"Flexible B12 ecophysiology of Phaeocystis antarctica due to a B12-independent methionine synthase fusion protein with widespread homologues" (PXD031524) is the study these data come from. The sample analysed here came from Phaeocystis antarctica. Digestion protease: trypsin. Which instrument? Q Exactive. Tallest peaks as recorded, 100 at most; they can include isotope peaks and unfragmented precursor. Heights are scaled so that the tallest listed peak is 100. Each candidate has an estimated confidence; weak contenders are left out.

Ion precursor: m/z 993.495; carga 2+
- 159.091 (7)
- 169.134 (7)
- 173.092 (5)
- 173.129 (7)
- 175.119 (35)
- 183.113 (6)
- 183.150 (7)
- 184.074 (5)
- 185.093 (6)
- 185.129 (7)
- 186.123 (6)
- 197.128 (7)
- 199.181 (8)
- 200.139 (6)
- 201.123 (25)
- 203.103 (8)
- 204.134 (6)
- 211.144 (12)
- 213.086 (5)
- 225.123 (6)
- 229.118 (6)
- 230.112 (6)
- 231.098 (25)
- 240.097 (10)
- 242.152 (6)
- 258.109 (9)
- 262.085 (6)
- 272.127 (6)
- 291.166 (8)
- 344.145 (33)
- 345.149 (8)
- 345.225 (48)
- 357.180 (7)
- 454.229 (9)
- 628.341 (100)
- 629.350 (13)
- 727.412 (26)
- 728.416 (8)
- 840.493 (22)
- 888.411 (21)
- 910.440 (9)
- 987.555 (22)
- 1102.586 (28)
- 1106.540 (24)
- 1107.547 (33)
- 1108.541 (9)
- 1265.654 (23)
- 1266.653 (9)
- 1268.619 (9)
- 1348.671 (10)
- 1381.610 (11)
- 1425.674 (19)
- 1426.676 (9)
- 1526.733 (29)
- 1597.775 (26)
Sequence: TSSLATC(+57.02)YDFLVPADGLR
P(correct): 0.90
Chemical formula: C87H136N22O29S; Calculated mass: 1984.9564 Da; Matched intensity: 61%; Observed mass: 1984.975 Da; Stretches of unproven order: T1-L4, A5-T6, P13-A14, G16-L17
Matched peaks: 175.119 y1 +R; 345.225 y3 +GL; 628.341 y6 +PAD; 727.412 y7 +V; 840.493 y8 +L; 987.555 y9 +F; 1102.586 y10 +D; 1265.654 y11 +Y; 1425.674 y12 +C(+57.02); 1597.775 y14 +AT; 1526.733 b14; 258.109 b3-H2O; 169.134 internal VP-CO; 173.092 internal AT; 173.129 internal SL-CO; 183.113 internal SL-H2O; 185.129 internal LA; 197.128 internal VP; 201.123 internal SL; 262.085 internal TC(+57.02); 454.229 internal PADGL; 629.350 y6 M+1; 728.416 y7 M+1; 1266.653 y11 M+1; 1426.676 y12 M+1